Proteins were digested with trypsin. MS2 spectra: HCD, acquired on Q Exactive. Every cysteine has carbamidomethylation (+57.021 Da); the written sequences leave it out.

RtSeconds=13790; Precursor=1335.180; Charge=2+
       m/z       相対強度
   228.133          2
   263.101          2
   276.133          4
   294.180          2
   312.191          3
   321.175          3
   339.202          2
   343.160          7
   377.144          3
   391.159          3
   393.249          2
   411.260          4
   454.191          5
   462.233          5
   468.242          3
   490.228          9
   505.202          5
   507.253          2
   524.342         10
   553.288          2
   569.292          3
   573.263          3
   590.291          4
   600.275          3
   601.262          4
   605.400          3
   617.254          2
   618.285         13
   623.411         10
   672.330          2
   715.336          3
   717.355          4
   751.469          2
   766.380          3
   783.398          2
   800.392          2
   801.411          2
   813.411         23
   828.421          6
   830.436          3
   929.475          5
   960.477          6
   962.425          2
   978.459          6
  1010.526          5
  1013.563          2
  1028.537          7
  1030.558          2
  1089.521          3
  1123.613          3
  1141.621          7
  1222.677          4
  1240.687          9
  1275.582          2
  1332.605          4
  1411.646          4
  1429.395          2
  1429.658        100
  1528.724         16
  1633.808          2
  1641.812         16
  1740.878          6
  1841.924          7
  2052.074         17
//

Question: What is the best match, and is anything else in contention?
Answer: GGIDFQPITVLVPGGEEFPFTFSSK - 99%

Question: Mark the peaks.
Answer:
1429.658	y13
813.411	y7
2052.074	y19
1641.812	y15
1528.724	y14
618.285	b6
623.411	int PITVLV
524.342	int PITVL
1240.687	b12
490.228	b5
1841.924	y17
1141.621	b11
1028.537	b10
343.160	b4
960.477	y8
828.421	b8
1740.878	y16
1010.526	b10-H2O
929.475	b9
462.233	a5
411.260	int PITV
1222.677	b12-H2O
590.291	a6
1411.646	y13-H2O
601.262	b6-NH3
276.133	int FQ
1332.605	y12
321.175	y3
600.275	b6-H2O
391.159	int DFQ
1123.613	b11-H2O
569.292	y5
468.242	y4
1089.521	y9
715.336	b7
312.191	int PIT
294.180	int PIT-H2O
1275.582	y11
263.101	int DF
617.254	int PGGEEF
339.202	int QPI
228.133	b3

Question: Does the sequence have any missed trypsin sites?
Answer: None.

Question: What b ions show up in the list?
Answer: b3, b4, b5, b6, b7, b8, b9, b10, b11 and b12.